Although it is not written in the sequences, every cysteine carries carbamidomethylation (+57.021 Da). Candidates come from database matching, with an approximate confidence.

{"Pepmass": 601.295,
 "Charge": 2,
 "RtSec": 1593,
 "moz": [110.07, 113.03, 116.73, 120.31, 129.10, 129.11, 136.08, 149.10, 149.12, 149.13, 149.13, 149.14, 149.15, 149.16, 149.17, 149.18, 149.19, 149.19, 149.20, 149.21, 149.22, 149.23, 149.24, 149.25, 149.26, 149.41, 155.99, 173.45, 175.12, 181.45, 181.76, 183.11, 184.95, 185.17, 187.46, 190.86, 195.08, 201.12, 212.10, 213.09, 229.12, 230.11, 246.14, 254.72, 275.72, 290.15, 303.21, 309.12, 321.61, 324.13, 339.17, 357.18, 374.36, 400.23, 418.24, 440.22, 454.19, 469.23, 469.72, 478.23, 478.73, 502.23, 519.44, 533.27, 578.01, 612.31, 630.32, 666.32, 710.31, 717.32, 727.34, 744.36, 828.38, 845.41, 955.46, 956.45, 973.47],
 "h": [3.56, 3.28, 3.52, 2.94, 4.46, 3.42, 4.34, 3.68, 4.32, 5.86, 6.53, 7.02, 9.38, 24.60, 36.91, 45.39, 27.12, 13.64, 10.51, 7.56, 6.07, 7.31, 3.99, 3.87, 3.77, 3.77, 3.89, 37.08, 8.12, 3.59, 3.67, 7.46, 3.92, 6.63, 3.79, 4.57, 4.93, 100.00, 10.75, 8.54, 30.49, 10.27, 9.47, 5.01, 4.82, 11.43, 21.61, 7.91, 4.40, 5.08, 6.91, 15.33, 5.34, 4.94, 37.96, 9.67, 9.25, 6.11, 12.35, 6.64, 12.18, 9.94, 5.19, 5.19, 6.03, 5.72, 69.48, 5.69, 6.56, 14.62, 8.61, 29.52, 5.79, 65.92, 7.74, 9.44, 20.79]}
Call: DLQTNPDDRK - almost certain
Modified residues: none; Elemental formula: C48H80N16O20; Calculated mass: 1200.5735 Da; Matched intensity: 52%; Bonds covered: 7 of 9; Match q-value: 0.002; Protein: Autotransporter beta-domain protein (HMPREF0397_1283, D5RDJ8); Species: Fusobacterium nucleatum; Measured neutral mass: 1200.575 Da; Order taken from the database: D1-L2, R9-K10
Identified fragments:
y2 303.21
y3 418.24
y4 533.27
y5 630.32
y6 744.36
y7 845.41
y8 973.47
b2 229.12
b3 357.18
y1-18 129.10
y3-18 400.23
y5-18 612.31
y6-17 727.34
y7-17 828.38
y8-18 955.46
y8-17 956.45
y8-18^2 478.23
y8-17^2 478.73
b3-18 339.17
b4-18 440.22
a2 201.12
internal NP 212.10
internal PD 213.09
internal QT 230.11
immonium R 129.11

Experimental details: The sample was obtained from Fusobacterium nucleatum subsp. nucleatum ATCC 23726. Experimental condition: strain: ATCC 23726; material: cells; genome: NZ_CP028109.1. The enzyme used for digestion was trypsin. The peptide ions were fragmented by HCD; the mass spectrometer was Orbitrap Fusion.